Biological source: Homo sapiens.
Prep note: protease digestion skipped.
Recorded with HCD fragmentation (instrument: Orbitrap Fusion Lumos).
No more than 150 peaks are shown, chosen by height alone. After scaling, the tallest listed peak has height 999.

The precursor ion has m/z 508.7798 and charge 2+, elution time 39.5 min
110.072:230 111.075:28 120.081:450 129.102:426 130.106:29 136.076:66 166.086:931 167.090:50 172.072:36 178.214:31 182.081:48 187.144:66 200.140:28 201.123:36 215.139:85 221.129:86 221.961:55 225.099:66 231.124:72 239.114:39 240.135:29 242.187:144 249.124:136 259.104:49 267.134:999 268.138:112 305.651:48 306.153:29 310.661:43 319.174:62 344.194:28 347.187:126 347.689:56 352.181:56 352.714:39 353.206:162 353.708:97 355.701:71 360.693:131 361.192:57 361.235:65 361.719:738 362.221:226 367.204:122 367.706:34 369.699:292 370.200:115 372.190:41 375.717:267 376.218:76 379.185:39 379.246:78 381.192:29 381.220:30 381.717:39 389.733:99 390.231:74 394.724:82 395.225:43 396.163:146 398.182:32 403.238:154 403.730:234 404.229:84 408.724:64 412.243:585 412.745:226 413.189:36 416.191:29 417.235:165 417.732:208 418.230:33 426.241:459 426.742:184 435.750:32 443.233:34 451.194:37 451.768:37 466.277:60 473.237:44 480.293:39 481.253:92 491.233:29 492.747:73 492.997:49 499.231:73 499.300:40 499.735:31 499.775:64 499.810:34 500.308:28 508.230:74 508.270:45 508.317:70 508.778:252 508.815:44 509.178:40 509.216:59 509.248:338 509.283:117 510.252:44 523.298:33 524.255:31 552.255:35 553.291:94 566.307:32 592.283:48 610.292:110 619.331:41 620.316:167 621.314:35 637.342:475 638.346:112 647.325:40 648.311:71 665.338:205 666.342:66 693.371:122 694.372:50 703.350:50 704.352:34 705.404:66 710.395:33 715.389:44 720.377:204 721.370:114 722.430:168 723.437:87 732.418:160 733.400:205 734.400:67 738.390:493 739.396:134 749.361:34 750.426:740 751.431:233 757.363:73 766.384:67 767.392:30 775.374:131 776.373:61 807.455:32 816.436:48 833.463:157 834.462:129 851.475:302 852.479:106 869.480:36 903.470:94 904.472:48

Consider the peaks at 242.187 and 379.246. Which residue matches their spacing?
gap=137.059; residue=histidine (H); residue mass=137.059

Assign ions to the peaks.
y1 166.09 | y2 267.13 | y7 775.37 | y8 903.47 | b2 242.19 | b3 379.25 | b4 466.28 | b5 523.30 | b6 637.34 | b6(2+) 319.17 | b7 750.43 | b7(2+) 375.72 | b8 851.48 | b8(2+) 426.24 | y2-H2O 249.12 | y7-H2O 757.36 | y7-H2O(2+) 379.19 | y8-H2O(2+) 443.23 | b3-H2O 361.24 | b6-H2O 619.33 | b6-NH3 620.32 | b6-NH3(2+) 310.66 | b7-H2O 732.42 | b7-NH3 733.40 | b7-NH3(2+) 367.20 | b8-H2O 833.46 | b8-H2O(2+) 417.24 | b8-NH3(2+) 417.73 | a7 722.43 | prec-H2O(2+) 499.78 | prec(2+) 508.78 | GN internal 172.07 | IT-CO internal 187.14 | IT internal 215.14 | HS internal 225.10 | SGN internal 259.10 | SGNI internal 372.19 | HSGN internal 396.16 | imm H 110.07 | imm F 120.08 | imm H M+1 111.08 | y1 M+1 167.09 | y2 M+1 268.14 | b7-NH3(2+) M+1 367.71 | b7(2+) M+1 376.22 | b8-NH3(2+) M+1 418.23 | b8(2+) M+1 426.74 | b6-NH3 M+1 621.31 | b6 M+1 638.35 | a7 M+1 723.44 | b7-NH3 M+1 734.40 | b7 M+1 751.43 | y7 M+1 776.37 | b8-H2O M+1 834.46 | b8 M+1 852.48 | y8 M+1 904.47

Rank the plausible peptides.
IKHSGNITF - very strong, 99%

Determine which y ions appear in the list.
y1, y2, y7 and y8.

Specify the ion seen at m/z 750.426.
The signal at m/z 750.426 is annotated b7: the first 7 residues (IKHSGNI), charge 1+.